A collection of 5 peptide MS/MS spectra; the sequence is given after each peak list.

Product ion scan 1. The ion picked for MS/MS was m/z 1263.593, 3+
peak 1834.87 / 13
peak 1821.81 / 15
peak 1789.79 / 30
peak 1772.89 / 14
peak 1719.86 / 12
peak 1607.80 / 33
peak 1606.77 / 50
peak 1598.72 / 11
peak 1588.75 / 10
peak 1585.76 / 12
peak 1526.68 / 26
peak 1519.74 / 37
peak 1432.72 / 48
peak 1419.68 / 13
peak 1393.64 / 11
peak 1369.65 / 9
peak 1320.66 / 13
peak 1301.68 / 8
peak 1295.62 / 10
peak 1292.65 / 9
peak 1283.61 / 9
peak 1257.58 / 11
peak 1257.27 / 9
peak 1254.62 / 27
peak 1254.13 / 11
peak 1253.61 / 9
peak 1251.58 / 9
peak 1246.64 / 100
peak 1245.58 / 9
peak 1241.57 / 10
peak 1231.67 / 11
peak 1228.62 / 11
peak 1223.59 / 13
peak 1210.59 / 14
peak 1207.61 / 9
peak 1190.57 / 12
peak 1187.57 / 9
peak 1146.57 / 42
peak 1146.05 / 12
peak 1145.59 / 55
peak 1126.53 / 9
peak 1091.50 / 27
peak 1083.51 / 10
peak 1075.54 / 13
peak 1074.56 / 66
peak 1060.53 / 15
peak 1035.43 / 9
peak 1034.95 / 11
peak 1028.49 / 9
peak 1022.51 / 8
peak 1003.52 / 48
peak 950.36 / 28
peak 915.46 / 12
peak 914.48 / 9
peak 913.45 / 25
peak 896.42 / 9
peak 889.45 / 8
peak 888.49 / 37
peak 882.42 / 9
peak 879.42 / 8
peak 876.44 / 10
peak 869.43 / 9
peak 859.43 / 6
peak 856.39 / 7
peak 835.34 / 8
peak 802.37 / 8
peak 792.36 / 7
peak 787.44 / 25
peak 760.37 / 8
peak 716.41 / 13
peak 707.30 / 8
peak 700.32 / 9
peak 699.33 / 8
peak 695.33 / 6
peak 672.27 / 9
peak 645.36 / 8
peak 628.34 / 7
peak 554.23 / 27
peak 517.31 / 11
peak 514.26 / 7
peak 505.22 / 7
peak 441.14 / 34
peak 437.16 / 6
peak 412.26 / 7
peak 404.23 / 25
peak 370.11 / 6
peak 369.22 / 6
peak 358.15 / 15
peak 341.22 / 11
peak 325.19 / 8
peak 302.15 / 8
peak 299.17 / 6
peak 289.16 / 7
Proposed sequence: GYHQDAYDGKDYIALNEDLSSWTAADTAAQITQR picked at isotope +1 (90%)
Modified residues: none
Elemental formula: C164H243N45O59
Theoretical neutral mass: 3786.7398 Da
Intensity explained: 51%
Cleavages seen: 21 of 33
Neutral mass: 3787.757 Da (M+1 peak)
Residues the ladder does not order: G1-H3, Q4-A6, G9-Y12, A14-E17, T32-R34
Ions assigned: 404.23 = y_3 | 517.31 = y_4 | 645.36 = y_5 | 716.41 = y_6 | 787.44 = y_7 | 888.49 = y_8 | 1003.52 = y_9 | 1074.56 = y_10 | 1145.59 = y_11 | 1246.64 = y_12 | 1432.72 = y_13 | 1519.74 = y_14 | 760.37 = y_14²⁺ | 1606.77 = y_15 | 1719.86 = y_16 | 1834.87 = y_17 | 1419.68 = y_26²⁺ | 358.15 = b_3 | 672.27 = b_6 | 835.34 = b_7 | 950.36 = b_8 | 707.30 = b_12²⁺ | 1526.68 = b_13 | 1034.95 = b_18²⁺ | 1091.50 = b_19²⁺ | 628.34 = y_5-NH3 | 1228.62 = y_12-H2O | 1588.75 = y_15-H2O | 1585.76 = y_29-NH3²⁺ | 1257.27 = parent-H2O³⁺ | 1257.58 = parent-NH3³⁺ | 299.17 = internal-ALN

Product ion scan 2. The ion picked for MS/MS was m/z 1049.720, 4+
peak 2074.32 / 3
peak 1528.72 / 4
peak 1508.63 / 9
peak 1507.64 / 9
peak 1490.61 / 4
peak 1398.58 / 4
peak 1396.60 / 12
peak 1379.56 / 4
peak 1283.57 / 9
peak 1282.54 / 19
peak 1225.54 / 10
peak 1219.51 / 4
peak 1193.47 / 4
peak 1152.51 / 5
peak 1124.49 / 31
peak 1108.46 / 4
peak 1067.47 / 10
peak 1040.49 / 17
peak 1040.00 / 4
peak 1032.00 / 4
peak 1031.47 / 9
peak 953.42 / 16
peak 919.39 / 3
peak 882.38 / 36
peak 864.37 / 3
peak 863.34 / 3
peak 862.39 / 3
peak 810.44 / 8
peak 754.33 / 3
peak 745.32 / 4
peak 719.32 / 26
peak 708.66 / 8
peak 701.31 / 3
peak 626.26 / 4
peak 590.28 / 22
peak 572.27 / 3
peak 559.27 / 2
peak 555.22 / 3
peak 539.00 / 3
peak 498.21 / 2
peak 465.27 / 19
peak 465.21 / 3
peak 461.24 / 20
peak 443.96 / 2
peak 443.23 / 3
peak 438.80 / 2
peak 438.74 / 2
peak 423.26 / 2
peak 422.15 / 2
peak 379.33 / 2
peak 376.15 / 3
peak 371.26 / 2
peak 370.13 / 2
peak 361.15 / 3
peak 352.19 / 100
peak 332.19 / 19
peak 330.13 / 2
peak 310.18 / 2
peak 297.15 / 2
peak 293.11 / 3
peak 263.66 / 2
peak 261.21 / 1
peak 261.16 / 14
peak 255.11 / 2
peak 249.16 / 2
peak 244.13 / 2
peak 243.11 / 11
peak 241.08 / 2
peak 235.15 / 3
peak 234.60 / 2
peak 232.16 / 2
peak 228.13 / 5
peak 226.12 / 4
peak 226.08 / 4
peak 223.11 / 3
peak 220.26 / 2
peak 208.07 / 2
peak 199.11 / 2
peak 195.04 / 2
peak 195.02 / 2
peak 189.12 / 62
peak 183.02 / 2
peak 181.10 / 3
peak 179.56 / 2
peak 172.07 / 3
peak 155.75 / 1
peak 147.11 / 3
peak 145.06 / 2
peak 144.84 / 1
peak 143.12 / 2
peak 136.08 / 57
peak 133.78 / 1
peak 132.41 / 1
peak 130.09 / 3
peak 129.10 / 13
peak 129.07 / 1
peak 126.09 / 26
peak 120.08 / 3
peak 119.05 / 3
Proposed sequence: FEDHIDDAKYC(+57.02)GHLYGLGSGSSYVQNGTGNAYEEEANK (90%)
Modified residues: carbamidomethylation on C11
Elemental formula: C180H259N49O66S
Theoretical neutral mass: 4194.8137 Da
Intensity explained: 47%
Cleavages seen: 13 of 37
Taxon: Homo sapiens
Neutral mass: 4194.851 Da
Residues the ladder does not order: F1-Q25
Ions assigned: 147.11 = y_1 | 261.16 = y_2 | 332.19 = y_3 | 461.24 = y_4 | 590.28 = y_5 | 719.32 = y_6 | 882.38 = y_7 | 953.42 = y_8 | 1067.47 = y_9 | 1124.49 = y_10 | 1225.54 = y_11 | 1282.54 = y_12 | 1396.60 = y_13 | 129.10 = y_1-H2O | 130.09 = y_1-NH3 | 244.13 = y_2-NH3 | 443.23 = y_4-H2O | 572.27 = y_5-H2O | 701.31 = y_6-H2O | 864.37 = y_7-H2O | 1379.56 = y_13-NH3 | 1507.64 = y_14-NH3 | 754.33 = y_14-NH3²⁺ | 145.06 = internal-GS | 172.07 = internal-NG | 228.13 = internal-VQ | 243.11 = internal-QN | 293.11 = internal-YE | 330.13 = internal-EEA | 422.15 = internal-YEE | 120.08 = imm F | 136.08 = imm Y

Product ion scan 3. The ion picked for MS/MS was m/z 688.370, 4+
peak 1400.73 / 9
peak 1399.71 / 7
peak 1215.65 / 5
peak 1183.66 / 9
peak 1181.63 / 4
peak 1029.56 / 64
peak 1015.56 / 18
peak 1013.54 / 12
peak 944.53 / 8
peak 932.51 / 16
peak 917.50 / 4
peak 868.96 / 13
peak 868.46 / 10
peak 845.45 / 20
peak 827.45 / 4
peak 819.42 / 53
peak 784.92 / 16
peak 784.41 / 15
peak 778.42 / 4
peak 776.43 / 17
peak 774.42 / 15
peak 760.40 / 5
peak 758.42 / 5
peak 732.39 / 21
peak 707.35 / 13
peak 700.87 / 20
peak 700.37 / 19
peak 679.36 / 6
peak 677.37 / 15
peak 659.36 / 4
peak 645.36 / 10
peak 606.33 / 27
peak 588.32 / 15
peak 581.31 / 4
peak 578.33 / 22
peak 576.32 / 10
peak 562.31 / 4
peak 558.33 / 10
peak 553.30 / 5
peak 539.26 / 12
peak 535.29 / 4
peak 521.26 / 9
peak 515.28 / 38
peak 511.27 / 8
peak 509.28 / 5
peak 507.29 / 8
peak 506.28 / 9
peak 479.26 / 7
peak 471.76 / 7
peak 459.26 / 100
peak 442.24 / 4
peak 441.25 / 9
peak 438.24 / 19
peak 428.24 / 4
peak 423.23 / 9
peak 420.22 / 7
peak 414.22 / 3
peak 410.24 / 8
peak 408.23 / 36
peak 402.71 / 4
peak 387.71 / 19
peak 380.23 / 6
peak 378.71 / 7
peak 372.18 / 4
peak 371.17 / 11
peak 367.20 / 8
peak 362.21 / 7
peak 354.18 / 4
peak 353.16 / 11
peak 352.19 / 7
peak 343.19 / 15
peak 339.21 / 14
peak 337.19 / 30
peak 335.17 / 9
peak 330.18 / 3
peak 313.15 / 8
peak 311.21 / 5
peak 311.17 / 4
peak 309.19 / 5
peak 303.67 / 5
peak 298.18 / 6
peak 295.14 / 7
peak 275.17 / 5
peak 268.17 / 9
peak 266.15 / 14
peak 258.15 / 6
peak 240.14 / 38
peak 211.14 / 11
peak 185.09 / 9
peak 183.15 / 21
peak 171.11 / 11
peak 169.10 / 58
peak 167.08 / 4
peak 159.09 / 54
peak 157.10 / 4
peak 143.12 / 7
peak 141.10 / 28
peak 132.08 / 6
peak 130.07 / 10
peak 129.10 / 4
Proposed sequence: VAPAPAAPTPAAPAPAPSWPLSSSVPSQK (99%)
Modified residues: none
Elemental formula: C126H196N32O37
Theoretical neutral mass: 2749.4439 Da
Intensity explained: 74%
Cleavages seen: 20 of 28
Taxon: Homo sapiens
Neutral mass: 2749.451 Da
Residues the ladder does not order: V1-A2, P5-A6, P8-T9, P10-A11, P13-A14, P15-A16, P17-S18, Q28-K29
Ions assigned: 275.17 = y_2 | 362.21 = y_3 | 459.26 = y_4 | 558.33 = y_5 | 645.36 = y_6 | 732.39 = y_7 | 819.42 = y_8 | 932.51 = y_9 | 1029.56 = y_10 | 515.28 = y_10²⁺ | 1215.65 = y_11 | 700.37 = y_13²⁺ | 784.41 = y_15²⁺ | 868.46 = y_17²⁺ | 171.11 = b_2 | 268.17 = b_3 | 339.21 = b_4 | 507.29 = b_6 | 578.33 = b_7 | 776.43 = b_9 | 944.53 = b_11 | 1015.56 = b_12 | 1183.66 = b_14 | 129.10 = y_1-H2O | 258.15 = y_2-NH3 | 441.25 = y_4-H2O | 506.28 = y_10-H2O²⁺ | 758.42 = b_9-H2O | 143.12 = a_2 | 311.21 = a_4 | 917.50 = parent³⁺ | 141.10 = internal-AP-CO | 157.10 = internal-PS-CO | 167.08 = internal-PS-H2O | 169.10 = internal-AP | 183.15 = internal-PL-CO | 185.09 = internal-PS | 211.14 = internal-PL | 240.14 = internal-APA | 266.15 = internal-PAP | 295.14 = internal-PSQ-H2O | 298.18 = internal-PLS | 311.17 = internal-APAA | 313.15 = internal-PSQ | 337.19 = internal-APAP | 353.16 = internal-PSW-H2O | 367.20 = internal-APTP | 371.17 = internal-PSW | 408.23 = internal-PAPAA | 438.24 = internal-PAAPT | 535.29 = internal-PAAPTP | 539.26 = internal-PAPSW | 581.31 = internal-PSWPL | 159.09 = imm W | 700.87 = y_13²⁺ M+1 | 784.92 = y_15²⁺ M+1 | 868.96 = y_17²⁺ M+1

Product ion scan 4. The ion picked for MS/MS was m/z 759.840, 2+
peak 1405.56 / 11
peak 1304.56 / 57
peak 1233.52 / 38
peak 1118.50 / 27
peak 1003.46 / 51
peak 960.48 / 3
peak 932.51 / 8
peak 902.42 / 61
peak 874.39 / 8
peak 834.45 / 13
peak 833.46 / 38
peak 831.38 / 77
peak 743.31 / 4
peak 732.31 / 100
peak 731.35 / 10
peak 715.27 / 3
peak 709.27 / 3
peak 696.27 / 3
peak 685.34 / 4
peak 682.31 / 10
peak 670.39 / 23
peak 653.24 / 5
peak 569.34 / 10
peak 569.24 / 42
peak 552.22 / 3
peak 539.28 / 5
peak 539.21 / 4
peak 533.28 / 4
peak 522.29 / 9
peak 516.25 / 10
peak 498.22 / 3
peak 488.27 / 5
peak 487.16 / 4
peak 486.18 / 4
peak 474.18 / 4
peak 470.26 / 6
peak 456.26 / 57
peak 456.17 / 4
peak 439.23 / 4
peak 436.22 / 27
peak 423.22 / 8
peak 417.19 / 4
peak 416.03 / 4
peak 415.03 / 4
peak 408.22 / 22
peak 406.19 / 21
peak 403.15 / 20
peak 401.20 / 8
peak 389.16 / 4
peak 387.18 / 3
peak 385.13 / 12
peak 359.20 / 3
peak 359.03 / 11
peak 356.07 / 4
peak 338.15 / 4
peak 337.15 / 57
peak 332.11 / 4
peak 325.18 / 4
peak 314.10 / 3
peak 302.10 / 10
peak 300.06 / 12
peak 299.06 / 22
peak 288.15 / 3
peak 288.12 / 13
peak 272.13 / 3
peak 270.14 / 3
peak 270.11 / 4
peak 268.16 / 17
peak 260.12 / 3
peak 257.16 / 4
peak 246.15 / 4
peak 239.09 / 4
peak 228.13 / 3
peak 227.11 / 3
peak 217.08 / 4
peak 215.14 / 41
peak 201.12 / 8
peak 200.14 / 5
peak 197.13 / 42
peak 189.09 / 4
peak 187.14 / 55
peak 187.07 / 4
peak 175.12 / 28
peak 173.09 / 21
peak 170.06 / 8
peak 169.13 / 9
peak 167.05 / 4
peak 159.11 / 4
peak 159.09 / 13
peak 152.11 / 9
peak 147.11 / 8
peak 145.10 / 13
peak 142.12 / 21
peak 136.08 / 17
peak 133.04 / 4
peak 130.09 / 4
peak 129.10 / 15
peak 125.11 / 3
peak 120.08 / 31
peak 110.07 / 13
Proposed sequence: (+42.01)-RSDDTAVYYC(+57.02)AR (90%)
Modified residues: acetylation on the N-terminus and carbamidomethylation on C10
Elemental formula: C63H95N19O23S
Theoretical neutral mass: 1517.6569 Da
Intensity explained: 36%
Cleavages seen: 10 of 11
Neutral mass: 1517.665 Da
Residues the ladder does not order: R1-S2
Ions assigned: 175.12 = y_1 | 246.15 = y_2 | 406.19 = y_3 | 569.24 = y_4 | 732.31 = y_5 | 831.38 = y_6 | 902.42 = y_7 | 1003.46 = y_8 | 1118.50 = y_9 | 1233.52 = y_10 | 389.16 = y_3-NH3 | 552.22 = y_4-NH3 | 270.11 = internal-DTA-H2O | 288.12 = internal-DTA | 314.10 = internal-DDT-H2O | 332.11 = internal-DDT | 387.18 = internal-DTAV | 403.15 = internal-DDTA | 133.04 = imm C(cam) | 136.08 = imm Y

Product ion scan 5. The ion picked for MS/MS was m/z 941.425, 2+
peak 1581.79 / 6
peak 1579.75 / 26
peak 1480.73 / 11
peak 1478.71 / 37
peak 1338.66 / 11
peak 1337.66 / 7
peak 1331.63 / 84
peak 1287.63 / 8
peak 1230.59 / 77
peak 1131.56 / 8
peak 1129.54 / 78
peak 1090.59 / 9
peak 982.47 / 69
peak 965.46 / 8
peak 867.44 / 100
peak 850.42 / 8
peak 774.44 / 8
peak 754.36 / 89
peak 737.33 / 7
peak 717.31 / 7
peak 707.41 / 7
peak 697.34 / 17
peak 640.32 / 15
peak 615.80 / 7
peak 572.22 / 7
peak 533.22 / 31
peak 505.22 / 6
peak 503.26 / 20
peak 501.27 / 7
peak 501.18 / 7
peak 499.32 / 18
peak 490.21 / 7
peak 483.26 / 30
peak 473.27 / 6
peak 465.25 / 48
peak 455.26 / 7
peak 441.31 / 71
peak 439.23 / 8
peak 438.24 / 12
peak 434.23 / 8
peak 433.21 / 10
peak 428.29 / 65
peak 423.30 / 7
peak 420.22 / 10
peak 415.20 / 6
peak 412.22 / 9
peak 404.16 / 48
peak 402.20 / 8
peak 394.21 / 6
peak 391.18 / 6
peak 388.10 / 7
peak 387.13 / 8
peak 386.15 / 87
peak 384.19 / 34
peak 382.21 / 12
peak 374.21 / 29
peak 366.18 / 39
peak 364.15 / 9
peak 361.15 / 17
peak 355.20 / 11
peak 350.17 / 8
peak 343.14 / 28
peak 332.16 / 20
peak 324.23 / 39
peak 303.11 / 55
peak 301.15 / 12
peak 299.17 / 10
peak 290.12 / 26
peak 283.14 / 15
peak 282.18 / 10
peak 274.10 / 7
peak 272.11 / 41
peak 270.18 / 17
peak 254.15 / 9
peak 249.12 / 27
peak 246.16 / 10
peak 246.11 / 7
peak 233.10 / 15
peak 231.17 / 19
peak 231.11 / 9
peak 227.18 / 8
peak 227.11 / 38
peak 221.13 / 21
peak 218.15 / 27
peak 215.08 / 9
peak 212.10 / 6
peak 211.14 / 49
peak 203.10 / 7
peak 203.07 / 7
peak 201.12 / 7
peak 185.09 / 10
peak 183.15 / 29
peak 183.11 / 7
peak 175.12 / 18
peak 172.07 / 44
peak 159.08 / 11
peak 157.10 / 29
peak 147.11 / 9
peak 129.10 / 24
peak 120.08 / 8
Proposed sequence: (+43.01)-AGMTFTTFDLGGHEQAR (90%)
Modified residues: carbamylation on the N-terminus
Elemental formula: C80H120N24O27S
Theoretical neutral mass: 1880.8475 Da
Intensity explained: 54%
Cleavages seen: 15 of 16
Taxon: Homo sapiens
Neutral mass: 1880.835 Da
Residues the ladder does not order: A1-G2
Ions assigned: 175.12 = y_1 | 246.16 = y_2 | 374.21 = y_3 | 503.26 = y_4 | 640.32 = y_5 | 697.34 = y_6 | 754.36 = y_7 | 867.44 = y_8 | 434.23 = y_8²⁺ | 982.47 = y_9 | 1129.54 = y_10 | 1230.59 = y_11 | 615.80 = y_11²⁺ | 1331.63 = y_12 | 1478.71 = y_13 | 1579.75 = y_14 | 172.07 = b_2 | 303.11 = b_3 | 404.16 = b_4 | 737.33 = y_7-NH3 | 850.42 = y_8-NH3 | 386.15 = b_4-H2O | 533.22 = b_5-H2O | 185.09 = internal-TT-H2O | 203.10 = internal-TT | 215.08 = internal-MT-H2O | 221.13 = internal-TF-CO | 231.11 = internal-TF-H2O | 233.10 = internal-MT | 249.12 = internal-TF | 272.11 = internal-GMT-H2O | 290.12 = internal-GMT | 332.16 = internal-TFT-H2O | 350.17 = internal-TFT | 364.15 = internal-TFD | 433.21 = internal-FDLG | 120.08 = imm F

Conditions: The sample was taken from Homo sapiens. The fragmentation method was HCD.